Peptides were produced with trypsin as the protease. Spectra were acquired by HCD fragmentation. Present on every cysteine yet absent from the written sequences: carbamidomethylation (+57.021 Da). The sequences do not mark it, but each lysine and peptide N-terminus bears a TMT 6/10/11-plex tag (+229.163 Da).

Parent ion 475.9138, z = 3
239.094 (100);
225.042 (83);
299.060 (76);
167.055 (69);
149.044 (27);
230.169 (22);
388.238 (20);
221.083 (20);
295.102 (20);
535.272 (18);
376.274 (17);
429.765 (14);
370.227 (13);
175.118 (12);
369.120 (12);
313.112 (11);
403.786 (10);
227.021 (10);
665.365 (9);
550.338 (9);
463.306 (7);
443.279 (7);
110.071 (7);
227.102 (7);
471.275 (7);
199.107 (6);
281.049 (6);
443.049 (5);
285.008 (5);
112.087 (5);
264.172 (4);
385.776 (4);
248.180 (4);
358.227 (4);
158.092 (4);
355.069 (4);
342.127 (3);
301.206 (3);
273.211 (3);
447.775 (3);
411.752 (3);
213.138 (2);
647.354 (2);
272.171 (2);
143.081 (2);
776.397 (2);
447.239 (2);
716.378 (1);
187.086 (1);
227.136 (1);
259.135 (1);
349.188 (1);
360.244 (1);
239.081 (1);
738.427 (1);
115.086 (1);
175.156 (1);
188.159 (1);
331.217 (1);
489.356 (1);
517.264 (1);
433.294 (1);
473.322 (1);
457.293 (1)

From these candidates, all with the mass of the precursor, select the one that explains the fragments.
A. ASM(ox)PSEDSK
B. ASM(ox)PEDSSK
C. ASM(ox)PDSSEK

Option B. b and y ions that find a matching peak: 5 for A, 7 for B and 4 for C.

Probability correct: 99%
Ions assigned: whole tag (230.169); a1 (273.211); b1 (301.206); a2 (360.244); b2-H2O (370.227); y1 (376.274); b2 (388.238); y2 (463.306); b3-CH4SO (471.275); b3-H2O (517.264); b3 (535.272); y3 (550.338); y4-H2O (647.354); y4 (665.365); y5-H2O (776.397)